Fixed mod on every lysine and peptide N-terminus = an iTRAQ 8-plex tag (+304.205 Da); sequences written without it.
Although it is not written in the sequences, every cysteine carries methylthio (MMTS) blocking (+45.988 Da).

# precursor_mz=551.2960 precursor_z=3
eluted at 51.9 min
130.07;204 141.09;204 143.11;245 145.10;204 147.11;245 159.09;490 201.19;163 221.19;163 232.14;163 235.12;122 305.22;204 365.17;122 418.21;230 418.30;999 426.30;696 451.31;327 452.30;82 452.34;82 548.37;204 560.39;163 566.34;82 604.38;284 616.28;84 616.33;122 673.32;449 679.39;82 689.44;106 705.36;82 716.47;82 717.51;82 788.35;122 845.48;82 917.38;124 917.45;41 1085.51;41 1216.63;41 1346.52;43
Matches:
  IWIFDGPTGEGR (99%)
Modifications: only the fixed ones; Molecular formula: C69[13C]7H114N19[15N]O21; Explained intensity: 38%; Bonds covered: 6 of 11; Protein match: WD repeat-containing protein 36 (WDR36, Q8NI36); Residues: 303-314; Neutral mass: 1650.866 Da; Order not fixed by the main ion series: I3-F4, G6-T8, G9-E10, G11-R12
Peak identities:
130.07;204[unknown] 141.09;204[unknown] 143.11;245[unknown] 145.10;204[unknown] 147.11;245[unknown] 159.09;490[imm. W] 201.19;163[unknown] 221.19;163[unknown] 232.14;163[y(2)] 235.12;122[unknown] 305.22;204[unknown] 365.17;122[unknown] 418.21;230[y(4)] 418.30;999[b(1)] 426.30;696[unknown] 451.31;327[unknown] 452.30;82[unknown] 452.34;82[unknown] 548.37;204[unknown] 560.39;163[unknown] 566.34;82[unknown] 604.38;284[b(2)] 616.28;84[unknown] 616.33;122[unknown] 673.32;449[y(7)] 679.39;82[unknown] 689.44;106[unknown] 705.36;82[unknown] 716.47;82[unknown] 717.51;82[unknown] 788.35;122[y(8)] 845.48;82[unknown] 917.38;124[unknown] 917.45;41[unknown] 1085.51;41[unknown] 1216.63;41[unknown] 1346.52;43[unknown]

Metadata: The sample was prepared from Homo sapiens. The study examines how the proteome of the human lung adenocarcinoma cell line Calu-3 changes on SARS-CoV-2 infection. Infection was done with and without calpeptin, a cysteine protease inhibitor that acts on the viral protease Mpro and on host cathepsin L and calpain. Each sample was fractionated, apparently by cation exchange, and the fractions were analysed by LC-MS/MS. Sample conditions: strain: Calu-3; material: cells. The digestion used trypsin. Analysis was carried out on TripleTOF 5600.